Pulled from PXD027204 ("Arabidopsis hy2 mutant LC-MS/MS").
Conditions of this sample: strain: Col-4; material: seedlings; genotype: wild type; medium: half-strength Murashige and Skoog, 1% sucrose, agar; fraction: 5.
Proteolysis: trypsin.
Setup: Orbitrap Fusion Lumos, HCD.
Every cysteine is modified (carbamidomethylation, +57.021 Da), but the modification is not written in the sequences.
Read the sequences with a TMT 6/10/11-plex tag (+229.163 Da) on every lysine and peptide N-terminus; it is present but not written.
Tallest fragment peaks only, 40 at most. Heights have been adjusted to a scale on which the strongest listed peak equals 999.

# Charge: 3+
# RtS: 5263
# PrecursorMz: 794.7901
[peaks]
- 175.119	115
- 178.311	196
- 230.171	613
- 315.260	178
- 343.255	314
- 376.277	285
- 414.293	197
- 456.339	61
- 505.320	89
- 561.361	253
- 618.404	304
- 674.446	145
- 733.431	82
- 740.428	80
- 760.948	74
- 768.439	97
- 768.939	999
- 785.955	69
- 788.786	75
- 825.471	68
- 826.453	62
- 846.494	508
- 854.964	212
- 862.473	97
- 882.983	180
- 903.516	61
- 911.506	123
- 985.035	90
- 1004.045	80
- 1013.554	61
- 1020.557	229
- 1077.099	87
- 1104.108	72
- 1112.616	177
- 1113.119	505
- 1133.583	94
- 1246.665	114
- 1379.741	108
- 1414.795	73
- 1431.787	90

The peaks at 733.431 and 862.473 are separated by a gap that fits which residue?
The match is glutamate (E): gap 129.042, residue mass 129.043.

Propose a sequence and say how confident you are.
IAFIGDGPYKEDLEK
Match confidence: 99%
Close rivals: none

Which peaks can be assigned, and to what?
376.277: y1; 505.320: y2; 618.404: y3; 733.431: y4; 862.473: y5; 740.428: y8^2+; 768.939: y9^2+; 826.453: y10^2+; 854.964: y11^2+; 911.506: y12^2+; 985.035: y13^2+; 1020.557: y14^2+; 343.255: b1; 414.293: b2; 561.361: b3; 674.446: b4; 846.494: b6; 903.516: b7; 760.948: b10^2+; 825.471: b11^2+; 882.983: b12^2+; 1004.045: b14^2+; 315.260: a1; 788.786: p-H2O^3+; 230.171: cleaved tag